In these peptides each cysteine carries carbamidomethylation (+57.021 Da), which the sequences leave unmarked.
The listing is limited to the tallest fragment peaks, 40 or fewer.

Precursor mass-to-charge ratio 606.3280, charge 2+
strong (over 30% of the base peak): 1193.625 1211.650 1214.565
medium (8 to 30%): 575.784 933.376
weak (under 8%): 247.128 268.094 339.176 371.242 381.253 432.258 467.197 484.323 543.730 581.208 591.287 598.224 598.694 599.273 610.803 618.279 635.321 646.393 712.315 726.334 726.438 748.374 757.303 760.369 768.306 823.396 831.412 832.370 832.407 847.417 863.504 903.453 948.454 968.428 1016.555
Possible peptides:
  QGYHEIIPVR - favoured, 70%
Annotation: y3 371.242 | y7(2+) 432.258 | y4 484.323 | b5-NH3 598.224 | y6 726.438 | b7-H2O 823.396 | y7 863.504 | p 1211.650

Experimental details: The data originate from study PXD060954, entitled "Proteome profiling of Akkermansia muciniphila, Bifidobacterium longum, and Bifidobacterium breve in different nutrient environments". The sample originates from Akkermansia muciniphila ATCC BAA-835. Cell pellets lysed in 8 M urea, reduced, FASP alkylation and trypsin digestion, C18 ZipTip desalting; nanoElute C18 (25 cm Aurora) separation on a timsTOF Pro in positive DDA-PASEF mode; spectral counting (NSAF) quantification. The sample: strain: ATCC BAA-835; treatment: monoculture; medium: BHI base medium; material: cell pellet; time: 24 h. Digestion enzyme: trypsin. Spectra were acquired on timsTOF Pro.